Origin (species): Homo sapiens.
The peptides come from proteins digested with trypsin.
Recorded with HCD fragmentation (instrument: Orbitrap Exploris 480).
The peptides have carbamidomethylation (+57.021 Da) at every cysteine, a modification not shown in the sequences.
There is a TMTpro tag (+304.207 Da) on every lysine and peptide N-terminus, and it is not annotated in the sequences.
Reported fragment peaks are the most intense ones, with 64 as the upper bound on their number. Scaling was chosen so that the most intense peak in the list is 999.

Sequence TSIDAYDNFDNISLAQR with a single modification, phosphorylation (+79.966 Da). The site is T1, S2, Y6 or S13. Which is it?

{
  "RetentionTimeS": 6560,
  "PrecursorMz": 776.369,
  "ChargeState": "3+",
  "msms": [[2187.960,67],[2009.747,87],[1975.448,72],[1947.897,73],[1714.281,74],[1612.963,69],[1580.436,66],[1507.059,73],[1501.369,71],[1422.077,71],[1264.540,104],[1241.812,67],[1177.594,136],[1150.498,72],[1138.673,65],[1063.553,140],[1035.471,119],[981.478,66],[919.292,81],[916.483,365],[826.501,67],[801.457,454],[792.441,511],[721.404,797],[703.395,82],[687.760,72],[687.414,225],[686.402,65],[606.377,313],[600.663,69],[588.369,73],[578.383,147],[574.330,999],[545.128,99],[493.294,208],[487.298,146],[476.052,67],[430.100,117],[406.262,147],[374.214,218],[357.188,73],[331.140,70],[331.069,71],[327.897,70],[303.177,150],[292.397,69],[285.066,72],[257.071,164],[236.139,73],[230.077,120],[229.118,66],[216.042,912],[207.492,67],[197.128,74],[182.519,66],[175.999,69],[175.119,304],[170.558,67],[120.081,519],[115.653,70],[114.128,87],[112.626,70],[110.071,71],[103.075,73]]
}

The evidence from b(3)+ at 606.377, b(4)+ at 721.404 and b(5)+ at 792.441 fits Y6 and not S2. Supporting ion data: b(3)+ at 606.377, b(4)+ at 721.404 and b(5)+ at 792.441. Fit: Y6, not T1. The modification must be on Y6, not on S13, to fit y(5)+ at 574.330, y(7)+ at 801.457 and y(8)+ at 916.483. Y6 is the modified position, so the peptide reads TSIDAY[Phospho]DNFDNISLAQR.

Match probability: 0.99
Fragment assignments:
y(5)+: 574.33
imm(Y(ph)): 216.04
b(4)+: 721.40
imm(F): 120.08
b(5)+: 792.44
y(7)+: 801.46
y(8)+: 916.48
b(3)+: 606.38
y(1)+: 175.12
y(6)+: 687.41
y(3)+: 374.21
b(2)+: 493.29
y(2)+: 303.18
a(3)+: 578.38
b(1)+: 406.26
y(4)+: 487.30
y(9)+: 1063.55
y(10)+: 1177.59
int. DN: 230.08
b(6)+: 1035.47
int. DAY[Phospho]: 430.10
b(8)+: 1264.54
int. DAY[Phospho]D: 545.13
b(4)-H2O+: 703.40
y(3)-NH3+: 357.19
b(3)-H2O+: 588.37
b(7)+: 1150.50
int. ID: 229.12